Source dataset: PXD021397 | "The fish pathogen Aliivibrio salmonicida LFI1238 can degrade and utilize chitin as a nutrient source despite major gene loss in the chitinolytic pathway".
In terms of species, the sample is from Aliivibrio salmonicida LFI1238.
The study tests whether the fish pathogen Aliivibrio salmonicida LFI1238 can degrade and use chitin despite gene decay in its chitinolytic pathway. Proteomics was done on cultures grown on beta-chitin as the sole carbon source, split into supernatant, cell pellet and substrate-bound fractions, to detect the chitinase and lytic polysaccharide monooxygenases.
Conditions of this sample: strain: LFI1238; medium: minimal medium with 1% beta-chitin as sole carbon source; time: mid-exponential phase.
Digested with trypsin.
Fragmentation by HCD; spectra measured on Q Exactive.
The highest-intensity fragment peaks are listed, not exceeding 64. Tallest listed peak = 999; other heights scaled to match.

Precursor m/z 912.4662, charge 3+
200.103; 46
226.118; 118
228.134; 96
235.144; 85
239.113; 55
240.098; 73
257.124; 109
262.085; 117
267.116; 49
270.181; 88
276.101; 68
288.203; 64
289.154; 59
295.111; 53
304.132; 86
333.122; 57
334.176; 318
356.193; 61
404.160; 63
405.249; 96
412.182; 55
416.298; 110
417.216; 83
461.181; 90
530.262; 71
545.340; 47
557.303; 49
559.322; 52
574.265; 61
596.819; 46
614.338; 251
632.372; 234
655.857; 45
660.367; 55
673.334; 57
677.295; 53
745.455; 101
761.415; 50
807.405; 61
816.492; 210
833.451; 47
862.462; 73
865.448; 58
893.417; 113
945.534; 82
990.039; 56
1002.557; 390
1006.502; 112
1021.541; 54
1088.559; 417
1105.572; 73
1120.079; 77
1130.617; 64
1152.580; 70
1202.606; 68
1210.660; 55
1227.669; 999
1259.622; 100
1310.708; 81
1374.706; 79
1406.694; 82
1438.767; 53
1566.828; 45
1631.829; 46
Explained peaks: 288.203: y2; 416.298: y3; 545.340: y4; 632.372: y5; 745.455: y6; 816.492: y7; 945.534: y8; 1002.557: y9; 1130.617: y10; 1227.669: y11; 614.338: y11++; 1374.706: y12; 865.448: y15++; 1021.541: y18++; 334.176: b3; 893.417: b8; 1006.502: b9; 1105.572: b10; 557.303: y10-NH3++; 1310.708: y12-CH4SO; 1438.767: y13-CH4SO; 1566.828: y14-CH4SO; 807.405: y14-NH3++; 833.451: y15-CH4SO++; 530.262: b5-NH3; 677.295: b6-NH3; 200.103: internal AQ; 226.118: internal PQ; 228.134: internal VQ; 257.124: internal QQ; 262.085: internal NM[Oxidation]; 276.101: internal QM[Oxidation]; 333.122: internal NM[Oxidation]A; 356.193: internal VQQ; 404.160: internal QQM[Oxidation]; 412.182: internal PQGE; 461.181: internal NM[Oxidation]AQ
Rank 1: IGYVNM[Oxidation]AQIVQQM[Oxidation]PQGEAISEKLR (confident)
Mass error: -0.5 ppm
Bond coverage: 16 of 23
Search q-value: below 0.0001
Organism: Aliivibrio salmonicida
Measured neutral mass: 2734.377 Da
Further peaks fit a co-eluting peptide: IGVM[Oxidation]FGNPETTTGGNALK (2+, m/z 911.95): 270.181: b3; 417.216: b4; 559.322: y6; 660.367: y7; 761.415: y8; 862.462: y9; 1088.559: y11; 1202.606: y12; 1259.622: y13; 1406.694: y14